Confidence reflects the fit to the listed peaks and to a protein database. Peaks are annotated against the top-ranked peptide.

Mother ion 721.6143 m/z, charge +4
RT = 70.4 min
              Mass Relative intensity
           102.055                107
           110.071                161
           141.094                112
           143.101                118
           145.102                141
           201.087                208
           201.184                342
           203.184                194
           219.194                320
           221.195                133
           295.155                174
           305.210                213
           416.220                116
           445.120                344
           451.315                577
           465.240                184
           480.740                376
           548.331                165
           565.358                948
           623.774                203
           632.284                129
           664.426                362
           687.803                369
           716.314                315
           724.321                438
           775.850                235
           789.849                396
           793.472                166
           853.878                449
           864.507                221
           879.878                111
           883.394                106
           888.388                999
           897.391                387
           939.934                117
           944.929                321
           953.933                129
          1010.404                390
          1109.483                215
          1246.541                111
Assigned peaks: 102.06 -> imm. E, 110.07 -> imm. H, 201.09 -> internal AE, 305.21 -> tag ion, 451.32 -> y1, 465.24 -> b1, 548.33 -> y2-NH3, 565.36 -> y2, 623.77 -> b10++, 664.43 -> y3, 687.80 -> b11++, 716.31 -> b12++, 724.32 -> b4, 789.85 -> b13++, 793.47 -> y4, 853.88 -> b14++, 864.51 -> y5, 888.39 -> b15-H2O++, 897.39 -> b15++, 944.93 -> b16-H2O++, 953.93 -> b16++, 1010.40 -> b8, 1109.48 -> b9, 1246.54 -> b10
Best hit: (itraq8)-C(cam)SGN(deam)GGGDVHQGFQSLLAEVNK(itraq8)
Chance of being right: 95%
PTMs: an iTRAQ 8-plex tag on the N-terminus, carbamidomethylation on C1, deamidation on N4 and an iTRAQ 8-plex tag on K22
Elemental formula: C108[13C]14H195N35[15N]2O41S
Explained intensity: 72%
Bond coverage: 16 of 21
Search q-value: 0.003
Protein match: Serpin B6 (Serpinb6a, A0ABK0LM84)
Location: 126-147
Order not fixed by the main ion series: S2-N4, G5-D8

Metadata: The sample was sourced from Rattus rattus. Conditions of this sample: material: INS-1E insulinoma cells; strain: INS-1E. Peptides were produced with trypsin as the protease. Note that the data were acquired on LTQ Orbitrap Velos with HCD fragmentation.